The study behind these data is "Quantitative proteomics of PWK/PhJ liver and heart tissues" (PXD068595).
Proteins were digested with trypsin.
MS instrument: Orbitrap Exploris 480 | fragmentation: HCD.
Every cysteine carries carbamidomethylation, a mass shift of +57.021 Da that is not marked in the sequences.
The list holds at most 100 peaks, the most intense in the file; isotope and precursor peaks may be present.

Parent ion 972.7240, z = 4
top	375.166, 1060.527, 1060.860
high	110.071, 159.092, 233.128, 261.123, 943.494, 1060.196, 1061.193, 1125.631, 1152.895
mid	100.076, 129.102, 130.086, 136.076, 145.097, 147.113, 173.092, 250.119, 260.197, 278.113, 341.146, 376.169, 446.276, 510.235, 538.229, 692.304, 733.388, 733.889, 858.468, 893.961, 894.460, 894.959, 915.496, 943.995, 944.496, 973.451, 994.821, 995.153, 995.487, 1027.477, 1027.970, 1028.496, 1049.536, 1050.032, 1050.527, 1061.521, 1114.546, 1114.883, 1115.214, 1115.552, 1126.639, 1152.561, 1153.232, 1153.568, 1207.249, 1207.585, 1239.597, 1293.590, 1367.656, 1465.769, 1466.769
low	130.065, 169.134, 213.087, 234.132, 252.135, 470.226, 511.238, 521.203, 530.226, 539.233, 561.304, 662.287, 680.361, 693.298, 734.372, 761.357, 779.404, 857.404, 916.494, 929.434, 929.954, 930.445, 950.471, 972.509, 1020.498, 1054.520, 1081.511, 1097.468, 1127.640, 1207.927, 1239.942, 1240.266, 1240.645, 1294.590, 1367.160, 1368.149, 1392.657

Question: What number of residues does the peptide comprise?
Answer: Number of residues: 35.

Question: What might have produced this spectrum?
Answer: ATPYNYPVPVRDDGNMPDVPSHPQDPLGPSLDWLK
Conf.: 99%

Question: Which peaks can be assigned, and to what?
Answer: [(147.11, "y1"), (260.20, "y2"), (446.28, "y3"), (561.30, "y4"), (858.47, "y7"), (915.50, "y8"), (1125.63, "y10"), (1465.77, "y13"), (733.39, "y13 2+"), (893.96, "y16 2+"), (943.49, "y17 2+"), (1049.54, "y19 2+"), (994.82, "y27 3+"), (1060.20, "y29 3+"), (1114.55, "y30 3+"), (1152.56, "y31 3+"), (173.09, "b2"), (129.10, "y1-H2O"), (130.09, "y1-NH3"), (252.14, "b3-H2O"), (530.23, "b5-NH3"), (692.30, "b6-H2O"), (145.10, "a2"), (213.09, "internal PD"), (233.13, "internal PY-CO"), (250.12, "internal YN-CO"), (261.12, "internal PY"), (278.11, "internal YN"), (341.15, "internal PQD"), (375.17, "internal PYN"), (538.23, "internal PYNY"), (662.29, "internal PSHPQD"), (110.07, "imm H"), (136.08, "imm Y"), (159.09, "imm W"), (234.13, "internal PY-CO 13C"), (376.17, "internal PYN 13C"), (539.23, "internal PYNY 13C"), (733.89, "y13 2+ 13C"), (894.46, "y16 2+ 13C"), (894.96, "y16 2+ 13C2"), (916.49, "y8 13C"), (944.00, "y17 2+ 13C"), (944.50, "y17 2+ 13C2"), (995.15, "y27 3+ 13C"), (995.49, "y27 3+ 13C2"), (1050.03, "y19 2+ 13C"), (1050.53, "y19 2+ 13C2"), (1060.53, "y29 3+ 13C"), (1060.86, "y29 3+ 13C2"), (1061.19, "y29 3+ 13C3"), (1114.88, "y30 3+ 13C"), (1115.21, "y30 3+ 13C2"), (1115.55, "y30 3+ 13C3"), (1126.64, "y10 13C"), (1127.64, "y10 13C2"), (1152.90, "y31 3+ 13C"), (1153.23, "y31 3+ 13C2"), (1153.57, "y31 3+ 13C3"), (1466.77, "y13 13C")]

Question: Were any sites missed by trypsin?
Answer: Yes, 1; the enzyme did not cut after R11.